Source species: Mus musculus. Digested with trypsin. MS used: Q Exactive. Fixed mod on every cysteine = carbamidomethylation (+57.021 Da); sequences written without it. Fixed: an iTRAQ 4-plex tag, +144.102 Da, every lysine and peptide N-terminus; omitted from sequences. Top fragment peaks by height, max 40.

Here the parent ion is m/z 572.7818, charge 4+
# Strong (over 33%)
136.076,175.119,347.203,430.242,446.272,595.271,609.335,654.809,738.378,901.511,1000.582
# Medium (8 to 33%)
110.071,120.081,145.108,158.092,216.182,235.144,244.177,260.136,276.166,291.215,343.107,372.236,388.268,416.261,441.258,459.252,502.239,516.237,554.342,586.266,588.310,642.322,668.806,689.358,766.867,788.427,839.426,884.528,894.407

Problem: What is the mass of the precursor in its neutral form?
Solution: 2287.098 Da = 4 × (m/z − 1.00728).

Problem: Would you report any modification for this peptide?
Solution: No, there is none to report.

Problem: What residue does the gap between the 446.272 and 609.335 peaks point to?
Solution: gap=163.063; residue=tyrosine (Y); residue mass=163.063

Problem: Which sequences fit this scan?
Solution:
1. VADPDHDHTGFLTEYVATR | 99%

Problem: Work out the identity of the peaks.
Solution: 110.071 Imm-H; 120.081 Imm-F; 136.076 Imm-Y; 145.108 intact tag; 158.092 y1-NH3; 175.119 y1; 216.182 a1; 244.177 b1; 276.166 y2; 347.203 y3; 430.242 b3; 446.272 y4; 516.237 b8++; 586.266 b10-H2O++; 595.271 b10++; 609.335 y5; 642.322 b5; 668.806 b11++; 738.378 y6; 766.867 b13-H2O++; 839.426 y7; 894.407 b7